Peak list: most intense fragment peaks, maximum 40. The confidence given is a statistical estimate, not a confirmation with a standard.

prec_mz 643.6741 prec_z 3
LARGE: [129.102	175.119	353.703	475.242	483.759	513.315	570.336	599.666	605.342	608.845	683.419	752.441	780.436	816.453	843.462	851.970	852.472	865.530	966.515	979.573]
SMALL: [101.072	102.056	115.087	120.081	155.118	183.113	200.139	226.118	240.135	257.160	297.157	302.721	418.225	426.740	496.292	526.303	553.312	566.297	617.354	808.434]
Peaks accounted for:
175.119	y1
513.315	y4
257.160	y4²⁺
570.336	y5
683.419	y6
200.139	b2
852.472	b8
426.740	b8²⁺
966.515	b9
483.759	b9²⁺
496.292	y4-NH3
553.312	y5-NH3
752.441	y7-H3PO4
865.530	y8-H3PO4
979.573	y9-H3PO4
816.453	y15-H3PO4²⁺
851.970	y16-H3PO4²⁺
183.113	b2-NH3
353.703	b7-NH3²⁺
418.225	b8-NH3²⁺
475.242	b9-NH3²⁺
226.118	int PQ
297.157	int PAQ
101.072	imm Q
102.056	imm E
Candidates, best first:
* KAARPAQENIS[+79.9663]LGPQIR 0.99
Mods: phosphorylation on S11
Chemical formula: C79H138N27O27P
Precursor mass error: +0.6 ppm
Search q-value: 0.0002
Taxon: Neurospora crassa
Precursor neutral mass: 1928.000 Da
Residues whose order the peaks leave open: K1-A2, A3-E8, I10-S11, P14-I16

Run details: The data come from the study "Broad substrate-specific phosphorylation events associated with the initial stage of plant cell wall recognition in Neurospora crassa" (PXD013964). The origin of the sample is Neurospora crassa. Conditions of this sample: strain: FGSC 2489; genotype: wild type; medium: Vogel's salts, pre-grown on 2% sucrose; treatment: glucomannodextrins; dose: 2 mM; time: 2 minute; extract: IMAC phosphopeptide enrichment. Protease for the digest: trypsin. The data come from Q Exactive.